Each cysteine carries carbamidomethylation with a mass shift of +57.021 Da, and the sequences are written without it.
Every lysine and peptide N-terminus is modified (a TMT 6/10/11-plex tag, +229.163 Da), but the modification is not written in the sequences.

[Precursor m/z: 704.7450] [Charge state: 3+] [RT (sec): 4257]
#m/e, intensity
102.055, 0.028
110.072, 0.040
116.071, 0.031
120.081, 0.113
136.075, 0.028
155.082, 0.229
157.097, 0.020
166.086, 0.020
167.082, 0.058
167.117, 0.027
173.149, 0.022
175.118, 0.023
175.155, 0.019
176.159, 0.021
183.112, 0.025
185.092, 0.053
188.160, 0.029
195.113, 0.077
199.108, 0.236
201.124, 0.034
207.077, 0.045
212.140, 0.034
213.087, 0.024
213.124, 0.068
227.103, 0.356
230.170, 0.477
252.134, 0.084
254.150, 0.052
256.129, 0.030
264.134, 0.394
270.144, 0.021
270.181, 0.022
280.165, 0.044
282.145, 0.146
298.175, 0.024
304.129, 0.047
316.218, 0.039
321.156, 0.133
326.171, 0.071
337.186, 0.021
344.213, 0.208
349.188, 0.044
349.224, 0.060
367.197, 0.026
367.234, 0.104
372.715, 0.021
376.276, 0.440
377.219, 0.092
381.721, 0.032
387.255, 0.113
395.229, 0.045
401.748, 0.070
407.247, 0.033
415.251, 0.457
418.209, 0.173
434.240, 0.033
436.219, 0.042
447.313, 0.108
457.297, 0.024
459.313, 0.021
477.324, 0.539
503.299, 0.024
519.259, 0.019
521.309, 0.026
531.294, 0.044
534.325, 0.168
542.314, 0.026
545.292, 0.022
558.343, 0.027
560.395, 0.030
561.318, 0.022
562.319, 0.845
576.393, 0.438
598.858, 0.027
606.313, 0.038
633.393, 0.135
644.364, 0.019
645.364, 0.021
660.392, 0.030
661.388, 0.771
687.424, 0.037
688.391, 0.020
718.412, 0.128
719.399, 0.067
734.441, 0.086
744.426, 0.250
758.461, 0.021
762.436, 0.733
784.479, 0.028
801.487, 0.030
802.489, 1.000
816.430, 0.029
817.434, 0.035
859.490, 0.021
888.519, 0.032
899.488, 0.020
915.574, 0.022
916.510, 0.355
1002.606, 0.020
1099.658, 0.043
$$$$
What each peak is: 376.276 is y1 | 477.324 is y2 | 576.393 is y3 | 802.489 is y5 | 401.748 is y5^2 | 915.574 is y6 | 1002.606 is y7 | 1099.658 is y8 | 598.858 is y9^2 | 344.213 is b1 | 415.251 is b2 | 562.319 is b3 | 661.388 is b4 | 762.436 is b5 | 859.490 is b6 | 916.510 is b7 | 459.313 is y2-H2O | 687.424 is y4-H2O | 784.479 is y5-H2O | 545.292 is b3-NH3 | 644.364 is b4-NH3 | 744.426 is b5-H2O | 899.488 is b7-NH3 | 316.218 is a1 | 387.255 is a2 | 534.325 is a3 | 633.393 is a4 | 734.441 is a5 | 888.519 is a7 | 155.082 is internal-PG | 157.097 is internal-PS-CO | 167.082 is internal-PS-H2O | 167.117 is internal-PP-CO | 183.112 is internal-VT-H2O | 185.092 is internal-PS | 195.113 is internal-PP | 199.108 is internal-TP | 201.124 is internal-VT | 227.103 is internal-PE | 252.134 is internal-PGP | 256.129 is internal-TPG | 264.134 is internal-PPS-H2O | 280.165 is internal-VTP-H2O | 282.145 is internal-PPS | 298.175 is internal-VTP | 326.171 is internal-PEV | 349.188 is internal-PGPP | 395.229 is internal-PPSI | 436.219 is internal-PGPPS | 102.055 is E immonium | 120.081 is F immonium | 230.170 is whole tag
Likeliest peptide: NAFVTPGPPSIPEVTK
Match probability: 99%
Modified residues: only the fixed ones | Molecular formula: C92[13C]8H160N20[15N]2O27 | Mass error: +4.7 ppm | Share of listed intensity explained: 82% | Protein's organism: Mus musculus | Neutral mass: 2111.213 Da

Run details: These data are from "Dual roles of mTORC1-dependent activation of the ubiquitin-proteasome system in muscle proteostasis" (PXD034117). Organism(s): Mus musculus. Conditions of this sample: material: skeletal muscle. Digestion protease: trypsin. Spectra from Q Exactive HF.